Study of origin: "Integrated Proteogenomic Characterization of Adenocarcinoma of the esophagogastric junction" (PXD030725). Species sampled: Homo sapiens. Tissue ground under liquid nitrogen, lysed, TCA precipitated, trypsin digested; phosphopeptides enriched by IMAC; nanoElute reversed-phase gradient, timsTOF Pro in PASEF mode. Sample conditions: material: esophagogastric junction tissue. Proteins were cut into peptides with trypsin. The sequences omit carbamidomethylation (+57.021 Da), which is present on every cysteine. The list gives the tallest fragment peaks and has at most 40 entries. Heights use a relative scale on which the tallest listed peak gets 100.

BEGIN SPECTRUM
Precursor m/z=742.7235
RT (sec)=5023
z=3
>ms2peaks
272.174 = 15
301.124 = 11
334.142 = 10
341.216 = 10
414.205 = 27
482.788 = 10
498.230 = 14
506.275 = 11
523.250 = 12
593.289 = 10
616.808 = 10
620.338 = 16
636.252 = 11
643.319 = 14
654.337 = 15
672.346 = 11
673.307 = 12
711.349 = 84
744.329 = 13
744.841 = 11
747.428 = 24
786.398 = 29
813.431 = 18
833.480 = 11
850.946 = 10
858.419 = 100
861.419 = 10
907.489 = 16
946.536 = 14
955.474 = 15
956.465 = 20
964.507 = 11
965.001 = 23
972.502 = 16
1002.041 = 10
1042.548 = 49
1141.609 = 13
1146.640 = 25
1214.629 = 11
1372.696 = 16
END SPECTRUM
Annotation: {"y6": 654.34, "y7 +G": 711.35, "y8 +F": 858.42, "y10 +AI": 1042.55, "y11 +V": 1141.61, "y15++": 786.40, "y18-NH3++": 955.47, "a2": 272.17}
Putative peptide: LWNIQTDTLVAIFGGVEGHR
Probability: 90%
Chemical formula: C101H156N28O29; Calculated monoisotopic mass: 2225.1593 Da; Explained intensity: 42%; Bonds covered: 6 of 19; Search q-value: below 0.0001; Order not shown by the fragments: L1-Q5, T6-L9, A11-I12, G15-R20